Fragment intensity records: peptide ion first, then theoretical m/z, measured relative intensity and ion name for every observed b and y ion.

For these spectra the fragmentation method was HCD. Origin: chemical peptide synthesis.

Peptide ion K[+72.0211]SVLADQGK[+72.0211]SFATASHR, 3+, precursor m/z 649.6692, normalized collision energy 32
[
175.119:98.58 <y1>
200.109:7.90 <y3²⁺>
286.176:1.06 <b5²⁺>
288.155:50.83 <b2>
312.178:11.88 <y2>
343.690:1.36 <b6²⁺>
387.224:64.11 <b3>
395.204:7.23 <y7²⁺>
399.210:55.96 <y3>
438.720:17.24 <y8²⁺>
470.247:13.11 <y4>
500.308:20.78 <b4>
536.288:2.33 <b9²⁺>
538.778:13.44 <y9²⁺>
567.289:4.28 <y10²⁺>
571.295:64.31 <y5>
571.345:9.31 <b5>
579.804:5.98 <b10²⁺>
631.318:22.91 <y11²⁺>
642.332:100.00 <y6>
653.338:12.50 <b11²⁺>
686.372:25.17 <b6>
688.831:31.32 <y12²⁺>
724.350:16.17 <y13²⁺>
780.892:14.04 <y14²⁺>
789.400:57.76 <y7>
818.415:8.87 <b15²⁺>
830.426:11.24 <y15²⁺>
871.452:17.52 <b8>
873.942:13.16 <y16²⁺>
876.432:90.04 <y8>
1071.568:7.76 <b9>
1076.548:9.15 <y9>
1133.570:38.67 <y10>
1376.655:10.77 <y12>
]

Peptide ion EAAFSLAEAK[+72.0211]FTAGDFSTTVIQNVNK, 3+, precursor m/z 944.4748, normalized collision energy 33
[
147.113:100.00 <y1>
201.087:35.47 <b2>
261.156:44.70 <y2>
272.124:59.42 <b3>
474.267:44.17 <y4>
602.326:29.96 <y5>
619.309:37.70 <b6>
715.410:82.57 <y6>
814.478:29.91 <y7>
819.388:21.37 <b8>
915.526:31.49 <y8>
1009.473:47.14 <b19²⁺>
1016.573:35.82 <y9>
1103.605:32.08 <y10>
]

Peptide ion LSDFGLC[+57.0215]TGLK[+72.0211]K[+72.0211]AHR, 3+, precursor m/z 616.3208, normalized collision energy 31
[
175.119:52.34 <y1>
201.123:100.00 <b2>
292.169:0.59 <y4²⁺>
312.178:17.99 <y2>
316.150:16.58 <b3>
383.215:13.24 <y3>
477.280:1.86 <y7²⁺>
527.804:7.13 <y8²⁺>
583.331:29.10 <y4>
607.819:0.72 <y9²⁺>
783.447:11.60 <y5>
836.922:3.11 <b14²⁺>
896.531:15.09 <y6>
953.553:27.69 <y7>
1054.600:16.70 <y8>
1384.737:3.85 <y11>
]

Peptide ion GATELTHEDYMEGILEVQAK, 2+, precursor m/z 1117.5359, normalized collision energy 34
[
129.066:10.96 <b2>
147.113:39.23 <y1>
218.150:100.00 <y2>
230.114:26.10 <b3>
346.208:75.83 <y3>
359.156:16.99 <b4>
445.277:91.85 <y4>
573.288:16.16 <b6>
574.320:46.04 <y5>
687.404:43.38 <y6>
710.347:26.46 <b7>
717.796:19.97 <b13²⁺>
839.389:22.49 <b8>
857.509:25.42 <y8>
954.416:43.09 <b9>
986.552:11.20 <y9>
1117.480:39.60 <b10>
1248.520:33.20 <b11>
1280.656:9.29 <y11>
1377.563:19.09 <b12>
1395.682:10.94 <y12>
1434.584:55.62 <b13>
1524.725:14.09 <y13>
1547.668:27.71 <b14>
1661.784:29.74 <y14>
]

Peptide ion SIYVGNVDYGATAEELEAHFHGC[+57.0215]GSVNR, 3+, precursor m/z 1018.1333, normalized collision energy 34
[
175.119:42.11 <y1>
201.123:100.00 <b2>
289.162:10.42 <y2>
364.187:99.80 <b3>
375.172:4.58 <y7²⁺>
475.262:7.01 <y4>
532.284:18.71 <y5>
585.765:8.85 <y10²⁺>
621.283:10.91 <y11²⁺>
685.805:9.27 <y12²⁺>
692.314:21.11 <y6>
733.388:7.70 <b7>
742.347:13.66 <y13²⁺>
749.336:94.78 <y7>
806.868:13.59 <y14²⁺>
871.389:11.76 <y15²⁺>
886.395:94.24 <y8>
906.908:16.05 <y16²⁺>
957.432:23.84 <y17²⁺>
992.950:17.55 <y18²⁺>
1021.461:42.19 <y19²⁺>
1033.463:88.53 <y9>
1068.500:6.57 <b10>
1102.993:57.62 <y20²⁺>
1160.506:65.23 <y21²⁺>
1170.522:65.33 <y10>
1210.040:9.95 <y22²⁺>
1241.559:52.73 <y11>
1267.062:10.45 <y23²⁺>
1295.572:48.85 <y24²⁺>
1345.107:13.90 <y25²⁺>
1370.602:41.99 <y12>
1483.686:24.17 <y13>
1612.729:15.92 <y14>
1741.771:18.97 <y15>
1812.808:11.47 <y16>
1913.856:9.32 <y17>
]

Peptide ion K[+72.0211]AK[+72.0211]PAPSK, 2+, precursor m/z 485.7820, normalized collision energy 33
[
147.113:18.15 <y1>
234.145:16.54 <y2>
272.160:28.30 <b2>
285.168:5.96 <b4²⁺>
320.687:4.45 <b5²⁺>
331.198:100.00 <y3>
350.205:5.28 <y6²⁺>
369.213:24.58 <b6²⁺>
402.235:14.87 <y4>
472.277:85.89 <b3>
499.287:92.29 <y5>
569.329:9.63 <b4>
640.366:15.01 <b5>
699.404:48.32 <y6>
770.441:29.32 <y7>
]

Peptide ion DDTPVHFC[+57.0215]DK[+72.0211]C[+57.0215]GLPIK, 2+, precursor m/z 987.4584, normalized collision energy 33
[
147.113:54.83 <y1>
231.061:13.71 <b2>
260.197:23.36 <y2>
357.250:100.00 <y3>
665.289:14.98 <b6>
]

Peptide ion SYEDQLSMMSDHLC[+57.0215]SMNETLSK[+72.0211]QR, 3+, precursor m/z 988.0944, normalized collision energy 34
[
175.119:100.00 <y1>
251.103:88.92 <b2>
495.172:23.86 <b4>
503.294:21.52 <y3>
590.326:54.25 <y4>
703.410:32.40 <y5>
804.457:61.18 <y6>
933.500:30.79 <y7>
1047.543:46.07 <y8>
1178.583:38.40 <y9>
1265.615:48.71 <y10>
]

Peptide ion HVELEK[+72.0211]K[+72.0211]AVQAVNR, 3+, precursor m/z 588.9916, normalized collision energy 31
[
175.119:88.87 <y1>
237.135:18.44 <b2>
240.134:3.69 <b4²⁺>
289.162:4.41 <y2>
294.167:15.59 <y5²⁺>
343.701:1.70 <y6²⁺>
366.177:11.01 <b3>
388.230:35.16 <y3>
404.714:8.31 <b6²⁺>
459.267:46.78 <y4>
479.261:16.78 <b4>
479.277:16.78 <y8²⁺>
504.772:13.49 <b7²⁺>
540.290:7.75 <b8²⁺>
587.326:100.00 <y5>
608.304:23.69 <b5>
686.394:60.40 <y6>
689.372:1.71 <b11²⁺>
700.399:2.41 <y11²⁺>
757.432:77.20 <y7>
808.420:18.25 <b6>
814.454:9.48 <y13²⁺>
957.548:6.71 <y8>
1008.536:12.11 <b7>
1079.573:29.05 <b8>
]

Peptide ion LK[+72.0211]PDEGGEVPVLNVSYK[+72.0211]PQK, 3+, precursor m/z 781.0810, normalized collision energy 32
[
138.089:0.52 <y2²⁺>
147.113:20.21 <y1>
275.171:12.19 <y2>
314.207:50.54 <b2>
328.169:6.68 <b5²⁺>
356.679:3.86 <b6²⁺>
372.224:100.00 <y3>
411.260:1.65 <b3>
449.711:3.01 <b8²⁺>
526.287:1.07 <b4>
547.772:4.04 <b10²⁺>
572.340:25.27 <y4>
574.819:0.29 <y9²⁺>
597.306:2.33 <b11²⁺>
653.848:1.45 <b12²⁺>
655.330:5.46 <b5>
672.880:15.66 <y11²⁺>
712.351:1.13 <b6>
722.414:2.40 <y12²⁺>
735.404:19.24 <y5>
760.404:11.26 <b14²⁺>
769.373:19.10 <b7>
822.436:61.47 <y6>
885.451:1.03 <b16²⁺>
898.415:37.55 <b8>
921.504:18.93 <y7>
997.484:44.09 <b9>
1014.518:4.63 <y18²⁺>
1035.547:37.77 <y8>
1148.631:26.07 <y9>
1193.605:5.76 <b11>
1247.699:8.50 <y10>
1306.689:0.55 <b12>
1344.752:19.59 <y11>
1443.821:0.46 <y12>
1769.896:0.75 <b16>
]

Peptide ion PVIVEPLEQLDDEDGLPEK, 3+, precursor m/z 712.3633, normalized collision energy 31
[
147.113:32.13 <y1>
197.128:30.79 <b2>
272.160:6.05 <y5²⁺>
276.155:8.86 <y2>
310.213:21.69 <b3>
373.208:100.00 <y3>
409.281:24.32 <b4>
486.292:2.37 <y4>
509.222:0.52 <y9²⁺>
538.324:59.38 <b5>
543.314:9.49 <y5>
635.376:11.96 <b6>
658.341:12.61 <y6>
748.460:20.63 <b7>
787.383:8.81 <y7>
799.383:0.89 <y14²⁺>
877.503:7.87 <b8>
902.410:16.28 <y8>
969.981:0.87 <y17²⁺>
1005.562:16.60 <b9>
1017.437:30.57 <y9>
1019.515:0.15 <y18²⁺>
1118.646:0.45 <b10>
1130.521:12.98 <y10>
1233.672:0.30 <b11>
1258.580:3.75 <y11>
1348.699:1.09 <b12>
1387.622:1.65 <y12>
1477.742:0.17 <b13>
1500.706:1.18 <y13>
]

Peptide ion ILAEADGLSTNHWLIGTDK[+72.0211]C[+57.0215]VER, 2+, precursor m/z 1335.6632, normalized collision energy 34
[
175.119:100.00 <y1>
227.175:36.10 <b2>
298.213:30.54 <b3>
1222.606:56.82 <b12>
1408.686:31.15 <b13>
]

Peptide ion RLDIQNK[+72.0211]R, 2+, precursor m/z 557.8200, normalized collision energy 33
[
175.119:63.82 <y1>
270.192:6.12 <b2>
375.235:6.94 <y2>
385.219:100.00 <b3>
470.764:7.62 <b7²⁺>
489.278:7.93 <y3>
498.303:12.70 <b4>
617.337:12.47 <y4>
626.362:27.95 <b5>
730.421:94.29 <y5>
740.405:32.57 <b6>
845.448:33.79 <y6>
940.521:20.09 <b7>
958.532:48.41 <y7>
]

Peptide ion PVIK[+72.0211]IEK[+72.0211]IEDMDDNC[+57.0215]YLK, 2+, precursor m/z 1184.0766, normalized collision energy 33
[
147.113:30.00 <y1>
197.128:76.22 <b2>
310.213:52.29 <b3>
510.329:100.00 <b4>
623.413:41.67 <b5>
952.571:29.86 <b7>
]